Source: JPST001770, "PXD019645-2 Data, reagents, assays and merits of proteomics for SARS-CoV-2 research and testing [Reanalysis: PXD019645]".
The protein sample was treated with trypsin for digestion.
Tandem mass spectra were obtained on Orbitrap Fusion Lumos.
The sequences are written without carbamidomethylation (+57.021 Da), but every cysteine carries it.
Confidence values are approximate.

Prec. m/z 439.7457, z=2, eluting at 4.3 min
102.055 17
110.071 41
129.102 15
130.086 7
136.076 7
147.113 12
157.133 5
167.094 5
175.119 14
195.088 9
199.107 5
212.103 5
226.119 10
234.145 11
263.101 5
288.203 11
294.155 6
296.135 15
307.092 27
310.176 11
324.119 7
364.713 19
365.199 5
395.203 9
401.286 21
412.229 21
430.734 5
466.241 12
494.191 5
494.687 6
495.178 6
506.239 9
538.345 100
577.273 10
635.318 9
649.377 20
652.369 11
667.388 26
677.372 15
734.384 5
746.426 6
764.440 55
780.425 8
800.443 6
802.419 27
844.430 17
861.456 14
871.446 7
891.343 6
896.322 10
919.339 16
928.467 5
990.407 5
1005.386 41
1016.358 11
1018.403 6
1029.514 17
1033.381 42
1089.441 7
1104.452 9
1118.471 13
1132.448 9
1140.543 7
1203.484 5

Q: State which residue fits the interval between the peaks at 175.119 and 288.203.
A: gap=113.084; residue=leucine or isoleucine (L/I); residue mass=113.084

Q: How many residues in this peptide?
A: 7 residues in total.

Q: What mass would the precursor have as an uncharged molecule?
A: 877.477 Da, obtained as 2 × (m/z − 1.00728).

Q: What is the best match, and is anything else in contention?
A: NPEHLIR (confident)

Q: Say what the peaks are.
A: imm E = 102.055, imm H = 110.071, y1 = 175.119, b2 = 212.103, y2 = 288.203, b3-NH3 = 324.119, y3 = 401.286, y4 = 538.345, y5-H2O = 649.377, y5 = 667.388, y6-H2O = 746.426, y6 = 764.440

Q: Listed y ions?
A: y1, y2, y3, y4, y5 and y6.

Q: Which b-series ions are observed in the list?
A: b2.

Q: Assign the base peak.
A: m/z 538.345 represents y4, namely the last 4 residues (HLIR), charge 1+.